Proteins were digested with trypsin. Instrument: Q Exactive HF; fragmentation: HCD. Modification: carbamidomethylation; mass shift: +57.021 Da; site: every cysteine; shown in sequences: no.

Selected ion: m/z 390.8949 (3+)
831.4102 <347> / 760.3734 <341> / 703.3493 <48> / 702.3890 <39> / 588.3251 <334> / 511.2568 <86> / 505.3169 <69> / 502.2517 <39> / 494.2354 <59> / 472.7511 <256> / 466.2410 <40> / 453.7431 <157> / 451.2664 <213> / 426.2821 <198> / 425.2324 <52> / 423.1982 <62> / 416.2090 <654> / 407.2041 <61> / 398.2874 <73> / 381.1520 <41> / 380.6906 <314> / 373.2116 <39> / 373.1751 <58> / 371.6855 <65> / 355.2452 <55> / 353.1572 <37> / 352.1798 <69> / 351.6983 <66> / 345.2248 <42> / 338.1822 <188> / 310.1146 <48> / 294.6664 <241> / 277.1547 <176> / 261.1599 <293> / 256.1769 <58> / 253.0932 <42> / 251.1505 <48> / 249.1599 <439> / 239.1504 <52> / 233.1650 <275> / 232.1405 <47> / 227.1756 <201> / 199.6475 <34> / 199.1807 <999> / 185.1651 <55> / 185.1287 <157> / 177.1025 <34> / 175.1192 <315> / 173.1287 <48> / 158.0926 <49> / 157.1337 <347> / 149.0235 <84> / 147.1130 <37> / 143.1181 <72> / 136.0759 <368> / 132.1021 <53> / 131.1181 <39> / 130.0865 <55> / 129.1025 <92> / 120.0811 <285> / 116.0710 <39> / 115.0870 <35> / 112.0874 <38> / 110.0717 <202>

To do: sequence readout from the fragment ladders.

The precursor at m/z 390.8949, charge 3+, has a neutral mass of 1169.663 Da.

In the y series, reading runs from the C-terminus and begins at water plus a proton (19.018):
y1 175.1192: +156.1014 = R
y2 338.1822: +163.0630 = Y
y3 451.2664: +113.0842 = L/I
y4 588.3251: +137.0587 = H
y5 703.3493: +115.0242 = D
y6 760.3734: +57.0241 = G
y7 831.4102: +71.0368 = A
Last y -> MH+ (whole peptide): 339.26 = a stretch of undetermined residues

So far the sequence reads [339.26]AGDHLYR, with masses in place of the unread parts. Mass does not tell L from I, so L stands for either.

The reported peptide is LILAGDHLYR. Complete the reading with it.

LIL weighs 339.252, for the gap of 339.26.
Whole peptide: calculated 1169.656 Da, measured 1169.663.

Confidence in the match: near certain, 99%
Peak annotations:
| m/z | ion |
|---|---|
| 110.0717 | H immonium |
| 112.0874 | R-NH3 immonium |
| 136.0759 | Y immonium |
| 157.1337 | internal LA-CO |
| 158.0926 | y1-NH3 |
| 175.1192 | y1 |
| 185.1287 | internal LA |
| 199.1807 | a2 |
| 227.1756 | b2 |
| 249.1599 | internal LY-CO |
| 251.1505 | internal HL |
| 253.0932 | internal DH |
| 277.1547 | internal LY |
| 294.6664 | y4²⁺ |
| 310.1146 | internal GDH |
| 338.1822 | y2 |
| 351.6983 | b7-H2O²⁺ |
| 352.1798 | y5²⁺ |
| 371.6855 | y6-H2O²⁺ |
| 380.6906 | y6²⁺ |
| 381.1520 | internal AGDH |
| 407.2041 | y7-H2O²⁺ |
| 416.2090 | y7²⁺ |
| 423.1982 | internal GDHL |
| 451.2664 | y3 |
| 472.7511 | y8²⁺ |
| 588.3251 | y4 |
| 702.3890 | b7-H2O |
| 703.3493 | y5 |
| 760.3734 | y6 |
| 831.4102 | y7 |